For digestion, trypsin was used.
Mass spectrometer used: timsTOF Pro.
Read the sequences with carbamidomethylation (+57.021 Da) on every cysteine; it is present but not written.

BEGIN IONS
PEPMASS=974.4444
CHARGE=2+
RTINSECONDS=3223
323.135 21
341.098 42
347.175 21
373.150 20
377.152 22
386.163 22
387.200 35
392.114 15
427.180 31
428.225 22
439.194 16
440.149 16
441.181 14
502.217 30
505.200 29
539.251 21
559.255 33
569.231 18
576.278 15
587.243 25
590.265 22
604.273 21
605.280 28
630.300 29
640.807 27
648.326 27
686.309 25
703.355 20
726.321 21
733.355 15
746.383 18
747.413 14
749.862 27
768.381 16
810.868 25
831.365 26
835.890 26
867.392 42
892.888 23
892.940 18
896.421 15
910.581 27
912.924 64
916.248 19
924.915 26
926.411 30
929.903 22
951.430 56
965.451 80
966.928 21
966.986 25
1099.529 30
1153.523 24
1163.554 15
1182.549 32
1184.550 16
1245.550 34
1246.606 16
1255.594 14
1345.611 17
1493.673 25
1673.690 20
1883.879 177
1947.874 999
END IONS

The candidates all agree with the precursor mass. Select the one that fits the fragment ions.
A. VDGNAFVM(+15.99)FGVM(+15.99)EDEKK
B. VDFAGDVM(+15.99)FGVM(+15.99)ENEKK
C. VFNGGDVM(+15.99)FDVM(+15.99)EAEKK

The answer is A, VDGNAFVM(+15.99)FGVM(+15.99)EDEKK. Matches (b and y ions) = 10 for A, 3 for B and 4 for C.

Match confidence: almost certain, 99%
Peak labels:
y5+ 648.326
y8+ +GVM(+15.99) 951.430
y10+ +M(+15.99)F 1245.550
y15++ 867.392
y16++ +D 924.915
b4+ 386.163
b6+ +AF 604.273
b7+ +V 703.355
b11+ 1153.523
b15+ 1673.690
y5-H2O+ 630.300
b5-H2O+ 439.194
b6-NH3+ 587.243
b7-NH3+ 686.309
b16-NH3++ 892.888
a6+ 576.278
precursor-H2O++ 965.451
precursor+ 1947.874